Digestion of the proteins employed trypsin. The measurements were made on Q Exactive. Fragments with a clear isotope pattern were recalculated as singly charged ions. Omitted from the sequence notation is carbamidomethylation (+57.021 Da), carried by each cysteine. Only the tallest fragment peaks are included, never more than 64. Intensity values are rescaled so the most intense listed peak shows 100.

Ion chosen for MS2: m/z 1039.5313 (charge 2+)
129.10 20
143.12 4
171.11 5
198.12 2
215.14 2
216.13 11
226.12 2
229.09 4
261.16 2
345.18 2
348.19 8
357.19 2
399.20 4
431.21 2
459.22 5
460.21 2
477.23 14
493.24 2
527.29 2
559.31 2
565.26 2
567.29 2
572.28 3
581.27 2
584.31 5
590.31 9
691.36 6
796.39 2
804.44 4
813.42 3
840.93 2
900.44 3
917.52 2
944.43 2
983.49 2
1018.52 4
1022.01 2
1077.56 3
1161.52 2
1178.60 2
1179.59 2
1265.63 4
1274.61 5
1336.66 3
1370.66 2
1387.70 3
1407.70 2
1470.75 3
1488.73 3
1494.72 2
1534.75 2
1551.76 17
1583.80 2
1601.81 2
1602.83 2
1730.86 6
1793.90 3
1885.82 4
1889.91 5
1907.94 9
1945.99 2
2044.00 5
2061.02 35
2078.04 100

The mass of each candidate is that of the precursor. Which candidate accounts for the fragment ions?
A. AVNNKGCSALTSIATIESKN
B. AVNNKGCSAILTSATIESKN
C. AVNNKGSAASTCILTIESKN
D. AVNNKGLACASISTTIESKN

C. b and y ions matched in the spectrum: 18 for A, 18 for B, 30 for C and 18 for D.

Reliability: 99%
Assignments:
- 143.12: a2+
- 171.11: b2+
- 198.12: internal SK-H2O
- 215.14: internal LT
- 216.13: internal SK
- 229.09: internal NN
- 261.16: y2+
- 345.18: internal ESK
- 348.19: y3+
- 357.19: internal NNK
- 399.20: b4+
- 431.21: internal TIES
- 459.22: y4-H2O+
- 460.21: y4-NH3+
- 477.23: y4+
- 527.29: b5+
- 567.29: b6-NH3+
- 581.27: b12++
- 584.31: b6+
- 590.31: y5+
- 691.36: y6+
- 796.39: b9-NH3+
- 804.44: y7+
- 813.42: b9+
- 900.44: b10+
- 917.52: y8+
- 983.49: b11-H2O+
- 1077.56: y9+
- 1161.52: b12+
- 1178.60: y10+
- 1265.63: y11+
- 1274.61: b13+
- 1336.66: y12+
- 1370.66: b14-NH3+
- 1387.70: b14+
- 1407.70: y13+
- 1470.75: b15-H2O+
- 1488.73: b15+
- 1494.72: y14+
- 1534.75: y15-NH3+
- 1551.76: y15+
- 1583.80: b16-H2O+
- 1601.81: b16+
- 1730.86: b17+
- 1793.90: y17+
- 1889.91: y18-H2O+
- 1907.94: y18+
- 1945.99: b19+
- 2078.04: precursor+